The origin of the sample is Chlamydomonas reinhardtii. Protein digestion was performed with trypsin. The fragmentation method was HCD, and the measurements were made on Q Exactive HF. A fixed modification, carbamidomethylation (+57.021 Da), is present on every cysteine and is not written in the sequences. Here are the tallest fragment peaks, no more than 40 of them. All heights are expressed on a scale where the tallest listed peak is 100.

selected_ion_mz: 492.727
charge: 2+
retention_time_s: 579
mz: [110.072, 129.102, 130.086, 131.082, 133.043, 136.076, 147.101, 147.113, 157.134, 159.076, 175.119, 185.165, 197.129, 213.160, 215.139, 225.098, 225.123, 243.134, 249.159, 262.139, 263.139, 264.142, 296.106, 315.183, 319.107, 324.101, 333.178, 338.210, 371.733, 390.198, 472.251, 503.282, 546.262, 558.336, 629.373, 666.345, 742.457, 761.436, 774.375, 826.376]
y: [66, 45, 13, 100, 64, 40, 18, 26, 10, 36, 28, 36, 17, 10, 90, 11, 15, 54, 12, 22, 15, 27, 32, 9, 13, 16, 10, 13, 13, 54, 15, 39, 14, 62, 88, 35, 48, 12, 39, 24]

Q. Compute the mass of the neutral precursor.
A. A neutral mass of 983.439 Da follows from (m/z − 1.00728) × 2.

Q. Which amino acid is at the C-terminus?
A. It is lysine (K).

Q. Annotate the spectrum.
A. y1-H2O (129.10); y1-NH3 (130.09); a2 (131.08); imm(C(cam)) (133.04); imm(Y) (136.08); y1 (147.11); b2 (159.08); y2 (262.14); b3 (319.11); y3 (333.18); y4 (390.20); y5 (503.28); y6 (666.35); y7 (826.38)

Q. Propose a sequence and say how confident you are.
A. SACYLGADK, 99%